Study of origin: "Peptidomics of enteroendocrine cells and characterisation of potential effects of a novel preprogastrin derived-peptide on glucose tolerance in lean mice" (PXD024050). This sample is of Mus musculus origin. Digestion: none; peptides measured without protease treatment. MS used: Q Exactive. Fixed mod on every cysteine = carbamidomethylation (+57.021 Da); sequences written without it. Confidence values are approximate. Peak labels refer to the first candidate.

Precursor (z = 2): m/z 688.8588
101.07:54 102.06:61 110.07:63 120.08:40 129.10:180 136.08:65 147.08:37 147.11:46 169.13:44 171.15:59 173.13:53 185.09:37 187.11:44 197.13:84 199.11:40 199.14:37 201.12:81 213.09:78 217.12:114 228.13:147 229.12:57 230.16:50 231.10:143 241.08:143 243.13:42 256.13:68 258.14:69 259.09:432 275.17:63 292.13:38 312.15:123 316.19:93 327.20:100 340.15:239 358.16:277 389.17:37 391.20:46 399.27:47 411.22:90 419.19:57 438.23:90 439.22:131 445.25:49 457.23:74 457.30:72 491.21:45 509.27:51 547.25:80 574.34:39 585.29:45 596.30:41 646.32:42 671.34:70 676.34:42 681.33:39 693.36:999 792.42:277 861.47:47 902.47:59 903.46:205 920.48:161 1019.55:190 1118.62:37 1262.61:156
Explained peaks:
147.11	y_1
275.17	y_2
438.23	y_3
509.27	y_4
596.30	y_5
693.36	y_6
792.42	y_7
920.48	y_8
1019.55	y_9
1118.62	y_10
259.09	b_2
358.16	b_3
457.23	b_4
585.29	b_5
129.10	y_1-H2O
258.14	y_2-NH3
902.47	y_8-H2O
903.46	y_8-NH3
241.08	b_2-H2O
340.15	b_3-H2O
439.22	b_4-H2O
102.06	a_1
231.10	a_2
169.13	internal-VP-CO
171.15	internal-VV-CO
185.09	internal-PS
197.13	internal-VP
199.14	internal-VV
201.12	internal-EV-CO
228.13	internal-VQ
229.12	internal-EV
256.13	internal-PSA
292.13	internal-YQ
327.20	internal-VVQ
419.19	internal-PSAY
547.25	internal-PSAYQ
136.08	imm(Y)
Peptide call: EEVVQVPSAYQK 99%
Error: +3.4 ppm; From protein: Src substrate cortactin (Cttn, Q60598); Observed mass: 1375.703 Da; Residues whose order the peaks leave open: none